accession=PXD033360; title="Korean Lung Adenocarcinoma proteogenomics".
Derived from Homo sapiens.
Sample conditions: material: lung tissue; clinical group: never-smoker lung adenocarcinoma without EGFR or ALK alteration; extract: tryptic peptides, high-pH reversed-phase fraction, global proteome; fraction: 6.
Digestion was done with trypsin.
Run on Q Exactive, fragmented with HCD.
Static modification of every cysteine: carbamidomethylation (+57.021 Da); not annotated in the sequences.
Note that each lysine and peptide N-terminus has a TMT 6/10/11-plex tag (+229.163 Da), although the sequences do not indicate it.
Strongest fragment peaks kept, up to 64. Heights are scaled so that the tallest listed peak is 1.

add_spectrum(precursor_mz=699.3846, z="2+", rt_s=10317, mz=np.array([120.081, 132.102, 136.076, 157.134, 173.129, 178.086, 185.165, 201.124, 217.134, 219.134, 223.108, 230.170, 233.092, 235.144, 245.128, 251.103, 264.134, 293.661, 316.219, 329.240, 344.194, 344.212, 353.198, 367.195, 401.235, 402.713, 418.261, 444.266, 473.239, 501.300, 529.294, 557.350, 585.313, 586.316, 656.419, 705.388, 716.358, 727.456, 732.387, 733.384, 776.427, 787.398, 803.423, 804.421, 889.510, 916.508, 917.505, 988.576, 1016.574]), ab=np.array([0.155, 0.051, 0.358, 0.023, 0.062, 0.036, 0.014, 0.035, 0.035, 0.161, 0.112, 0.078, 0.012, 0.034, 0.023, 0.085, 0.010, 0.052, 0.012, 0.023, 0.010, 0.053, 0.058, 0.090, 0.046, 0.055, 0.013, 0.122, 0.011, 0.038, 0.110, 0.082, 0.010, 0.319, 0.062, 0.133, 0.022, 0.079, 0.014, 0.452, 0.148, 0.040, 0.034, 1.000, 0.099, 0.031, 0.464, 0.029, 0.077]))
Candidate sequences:
1. NGQGFALVYSI | very high, 99%
Monoisotopic mass: 1396.7554 Da; Mass error: -0.5 ppm; Explained intensity: 81%; Backbone bonds with an ion: 10 of 10; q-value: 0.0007; Precursor neutral mass: 1396.755 Da; Cleavage: one end was not made by the enzyme; Residues the ladder does not order: none
Matched peaks:
immonium F 120.081
y1 132.102
immonium Y 136.076
y2-H2O 201.124
y2 219.134
internal YS-CO 223.108
cleaved tag 230.170
internal YS-H2O 233.092
internal YS 251.103
a1 316.219
b1 344.212
b2 401.235
a3 501.300
b3 529.294
b4 586.316
a5 705.388
b5-NH3 716.358
b5 733.384
a6 776.427
b6-NH3 787.398
b6 804.421
a7 889.510
b7 917.505
a8 988.576
b8 1016.574